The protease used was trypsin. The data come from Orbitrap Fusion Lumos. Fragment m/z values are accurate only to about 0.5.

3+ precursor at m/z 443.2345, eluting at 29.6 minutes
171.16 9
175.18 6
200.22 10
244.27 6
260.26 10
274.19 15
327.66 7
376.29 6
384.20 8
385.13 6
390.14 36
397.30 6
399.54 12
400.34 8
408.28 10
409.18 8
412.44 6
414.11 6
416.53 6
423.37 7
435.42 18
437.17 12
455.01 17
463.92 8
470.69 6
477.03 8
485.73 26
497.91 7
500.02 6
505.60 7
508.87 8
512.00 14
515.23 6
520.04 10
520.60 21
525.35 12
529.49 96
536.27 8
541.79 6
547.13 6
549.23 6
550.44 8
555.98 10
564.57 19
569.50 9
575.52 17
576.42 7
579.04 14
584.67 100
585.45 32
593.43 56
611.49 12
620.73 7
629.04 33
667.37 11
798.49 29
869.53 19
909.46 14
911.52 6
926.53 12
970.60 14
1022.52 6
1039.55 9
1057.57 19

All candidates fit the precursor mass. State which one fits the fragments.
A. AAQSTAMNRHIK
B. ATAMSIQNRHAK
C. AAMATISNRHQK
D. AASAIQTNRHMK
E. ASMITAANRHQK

A, AAQSTAMNRHIK. Matched b and y ions by option: 13 for A, 5 for B, 5 for C, 4 for D and 5 for E.

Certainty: secure
Matched peaks: y2 = 260.26, y3 = 397.30, y5 = 667.37, y6 = 798.49, y7 = 869.53, y7²⁺ = 435.42, y8 = 970.60, y8²⁺ = 485.73, y9 = 1057.57, y9²⁺ = 529.49, y10²⁺ = 593.43, y11²⁺ = 629.04, y4-NH3 = 536.27, y8-H2O²⁺ = 477.03, y10-H2O³⁺ = 390.14